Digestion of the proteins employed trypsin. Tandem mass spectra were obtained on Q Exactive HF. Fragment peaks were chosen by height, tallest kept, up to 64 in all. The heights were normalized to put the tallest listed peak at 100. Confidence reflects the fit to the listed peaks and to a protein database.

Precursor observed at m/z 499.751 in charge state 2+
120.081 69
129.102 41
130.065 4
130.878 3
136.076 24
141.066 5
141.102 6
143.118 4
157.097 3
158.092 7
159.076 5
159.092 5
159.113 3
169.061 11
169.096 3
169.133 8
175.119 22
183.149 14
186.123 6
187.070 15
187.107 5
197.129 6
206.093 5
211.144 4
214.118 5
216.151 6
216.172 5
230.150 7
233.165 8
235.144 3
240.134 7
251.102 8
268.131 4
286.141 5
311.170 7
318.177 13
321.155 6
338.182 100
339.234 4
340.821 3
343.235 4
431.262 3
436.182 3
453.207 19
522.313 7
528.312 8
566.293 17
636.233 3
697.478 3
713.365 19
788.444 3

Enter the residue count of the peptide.
It contains 8 residues.

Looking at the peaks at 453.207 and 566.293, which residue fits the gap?
The peaks are 113.086 apart, matching leucine or isoleucine (L/I) with residue mass 113.084.

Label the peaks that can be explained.
175.12 (y1), 338.18 (y2), 453.21 (y3), 566.29 (y4), 713.37 (y5), 187.07 (b2), 286.14 (b3), 158.09 (y1-NH3), 321.16 (y2-NH3), 436.18 (y3-NH3), 169.06 (b2-H2O), 268.13 (b3-H2O), 159.08 (a2), 129.10 (internal GV-CO), 157.10 (internal GV), 120.08 (F immonium), 136.08 (Y immonium)

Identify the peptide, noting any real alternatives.
EGVFIDYR
Certainty: 0.99

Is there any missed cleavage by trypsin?
No, none.

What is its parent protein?
Probable beta-glucosidase A (bglA, Q4WJJ3, Aspergillus fumigatus), residues 639 to 646 (shared; other genes: 8).

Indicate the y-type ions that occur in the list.
y1, y2, y3, y4 and y5.

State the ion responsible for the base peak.
The peak at m/z 338.182 belongs to y2, i.e. the last 2 residues (YR), charge 1+.